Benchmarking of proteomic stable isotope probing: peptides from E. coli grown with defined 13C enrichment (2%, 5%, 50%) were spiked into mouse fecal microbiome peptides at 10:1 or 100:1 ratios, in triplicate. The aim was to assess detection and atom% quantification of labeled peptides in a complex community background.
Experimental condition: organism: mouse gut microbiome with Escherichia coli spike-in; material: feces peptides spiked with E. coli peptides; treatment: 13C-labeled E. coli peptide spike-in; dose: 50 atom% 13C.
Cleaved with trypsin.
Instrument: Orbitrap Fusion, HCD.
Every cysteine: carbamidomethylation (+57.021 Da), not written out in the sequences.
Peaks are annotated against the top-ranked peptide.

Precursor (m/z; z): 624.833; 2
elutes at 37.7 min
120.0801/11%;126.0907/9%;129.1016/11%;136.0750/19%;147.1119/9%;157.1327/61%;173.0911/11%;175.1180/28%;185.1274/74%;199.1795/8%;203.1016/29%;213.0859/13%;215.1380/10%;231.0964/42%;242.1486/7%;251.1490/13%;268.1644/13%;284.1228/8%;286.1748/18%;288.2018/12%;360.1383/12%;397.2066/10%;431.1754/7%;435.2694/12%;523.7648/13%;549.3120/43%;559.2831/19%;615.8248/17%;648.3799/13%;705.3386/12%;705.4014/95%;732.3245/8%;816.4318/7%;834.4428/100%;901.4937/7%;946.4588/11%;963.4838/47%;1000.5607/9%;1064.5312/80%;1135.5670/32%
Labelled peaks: 175.12 = y1 | 288.20 = y2 | 435.27 = y3 | 549.31 = y4 | 648.38 = y5 | 705.40 = y6 | 834.44 = y7 | 963.48 = y8 | 1064.53 = y9 | 1135.57 = y10 | 185.13 = b2 | 286.17 = b3 | 816.43 = y7-H2O | 946.46 = y8-NH3 | 523.76 = y9-H2O^2+ | 559.28 = y10-H2O^2+ | 268.16 = b3-H2O | 397.21 = b4-H2O | 157.13 = a2 | 615.82 = prec-H2O^2+ | 173.09 = internal-AT | 203.10 = internal-TE-CO | 213.09 = internal-TE-H2O | 231.10 = internal-TE | 360.14 = internal-TEE | 431.18 = internal-ATEE | 120.08 = imm. F
Possible sequences:
1. IATEEGVNFIR [0.99]
Share of listed intensity explained: 87%; Bond coverage: 10 of 10; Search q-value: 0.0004